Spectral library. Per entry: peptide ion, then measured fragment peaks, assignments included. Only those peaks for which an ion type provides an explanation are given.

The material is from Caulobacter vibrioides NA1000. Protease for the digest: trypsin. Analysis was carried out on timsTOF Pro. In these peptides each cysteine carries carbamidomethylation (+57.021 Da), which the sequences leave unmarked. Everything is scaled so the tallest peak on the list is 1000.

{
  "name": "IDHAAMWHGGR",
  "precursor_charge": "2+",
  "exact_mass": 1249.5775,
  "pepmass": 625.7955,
  "mz": [289.162, 348.165, 366.178, 426.218, 437.213, 508.251, 569.254, 595.268, 612.305, 639.297, 743.342, 814.380, 825.372, 868.387, 885.410, 1005.451, 1022.475, 1250.582],
  "relInt": [44, 41, 220, 63, 85, 170, 195, 49, 88, 110, 190, 332, 66, 21, 303, 54, 654, 1000],
  "assignment": ["y3", "b3-18", "b3", "y4", "b4", "b5", "y10^2+", "y5-17", "y5", "b6", "y6", "y7", "b7", "y8-17", "y8", "y9-17", "y9", "parent"]
}
Reliability: 0.99